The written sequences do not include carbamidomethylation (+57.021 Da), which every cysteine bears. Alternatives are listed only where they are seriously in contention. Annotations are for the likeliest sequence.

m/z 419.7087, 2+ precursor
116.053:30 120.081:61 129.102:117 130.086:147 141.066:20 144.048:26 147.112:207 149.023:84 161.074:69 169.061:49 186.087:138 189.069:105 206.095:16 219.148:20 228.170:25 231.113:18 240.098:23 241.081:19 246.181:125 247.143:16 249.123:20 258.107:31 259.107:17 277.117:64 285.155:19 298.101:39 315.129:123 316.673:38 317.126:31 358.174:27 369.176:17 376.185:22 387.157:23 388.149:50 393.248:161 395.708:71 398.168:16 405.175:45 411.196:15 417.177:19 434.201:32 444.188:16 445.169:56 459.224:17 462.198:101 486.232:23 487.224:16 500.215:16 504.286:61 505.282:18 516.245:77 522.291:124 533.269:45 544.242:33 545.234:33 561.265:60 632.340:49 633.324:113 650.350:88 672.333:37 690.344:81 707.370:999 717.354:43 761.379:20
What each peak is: {"y1 +K": 147.11, "y2 +V": 246.18, "y3 +F": 393.25, "y4 +E": 522.29, "y5 +Q": 650.35, "y6 +G": 707.37, "b2 +MG": 189.07, "b3 +Q": 317.13, "y1-H2O": 129.10, "y1-NH3": 130.09, "y2-H2O": 228.17, "y4-H2O": 504.29, "y5-H2O": 632.34, "y5-NH3": 633.32, "y5-H2O^2": 316.67, "y6-NH3": 690.34, "a2": 161.07, "p-NH3^2": 411.20, "int. GQ": 186.09, "int. FV-CO": 219.15, "int. QE-H2O": 240.10, "int. FV": 247.14, "int. EF-CO": 249.12, "int. QE": 258.11, "int. EF-H2O": 259.11, "int. EF": 277.12, "int. GQE": 315.13, "int. EFV-H2O": 358.17, "int. EFV": 376.19, "int. QEF": 405.18, "int. GQEF": 462.20, "Imm-F": 120.08}
Candidate peptides: {"MGQEFVK": "99%"}
PTMs: none
Formula: C37H59N9O11S
Calculated monoisotopic mass: 837.4055 Da
Intensity explained: 75%
Bonds covered: 6 of 6
Organism: Homo sapiens
Precursor neutral mass: 837.403 Da
Order not shown by the fragments: none

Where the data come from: The biological material was derived from Homo sapiens. The peptides come from proteins digested with trypsin. How were the ions fragmented? By HCD.